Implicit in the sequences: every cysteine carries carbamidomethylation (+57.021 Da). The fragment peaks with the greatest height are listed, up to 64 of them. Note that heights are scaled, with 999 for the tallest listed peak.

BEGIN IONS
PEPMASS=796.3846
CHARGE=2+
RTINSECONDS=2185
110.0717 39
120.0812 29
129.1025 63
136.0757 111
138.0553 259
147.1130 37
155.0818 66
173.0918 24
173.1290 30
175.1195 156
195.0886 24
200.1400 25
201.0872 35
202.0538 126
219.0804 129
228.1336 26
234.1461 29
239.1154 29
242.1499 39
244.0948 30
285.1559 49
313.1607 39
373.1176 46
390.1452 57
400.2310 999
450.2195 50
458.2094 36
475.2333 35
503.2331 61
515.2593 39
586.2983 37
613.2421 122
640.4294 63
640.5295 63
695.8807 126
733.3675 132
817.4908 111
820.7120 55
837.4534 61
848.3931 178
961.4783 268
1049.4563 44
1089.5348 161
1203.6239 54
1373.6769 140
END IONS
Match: AM[Oxidation]GNLQIDFADPQR
Certainty: almost certain, 99%
Alternatives: nothing close
Molecular formula: C67H106N20O23S; Error: +5.4 ppm; Explained intensity: 62%; Bonds covered: 10 of 13; Protein: Guanine nucleotide-binding protein G(i) subunit alpha-2 (Gnai2, P08752); Species: Mus musculus; Observed mass: 1590.755 Da; Order not fixed by the main ion series: A1-M2, G3-N4, P12-Q13
Marked peaks:
y1+ +R	175.12
y3+ +PQ	400.23
y4+ +D	515.26
y5+ +A	586.30
y6+ +F	733.37
y7+ +D	848.39
y8+ +I	961.48
y9+ +Q	1089.53
y12+ +GNL	1373.68
b2+ +AM[Oxidation]	219.08
b4+ +GN	390.15
b5+ +L	503.23
b2-CH4SO+	155.08
b4-NH3+	373.12
a5+	475.23
internal NL-CO	200.14
internal NL	228.13
internal LQ	242.15
internal GNL	285.16
imm(F)	120.08

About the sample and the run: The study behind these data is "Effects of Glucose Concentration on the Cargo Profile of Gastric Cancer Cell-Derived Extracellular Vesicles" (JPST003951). The sample material stems from Mus musculus. Recorded for this sample: strain: GAN-KP gastric cancer cells; material: extracellular vesicles from conditioned medium. Proteolysis: trypsin. MS instrument: Q Exactive.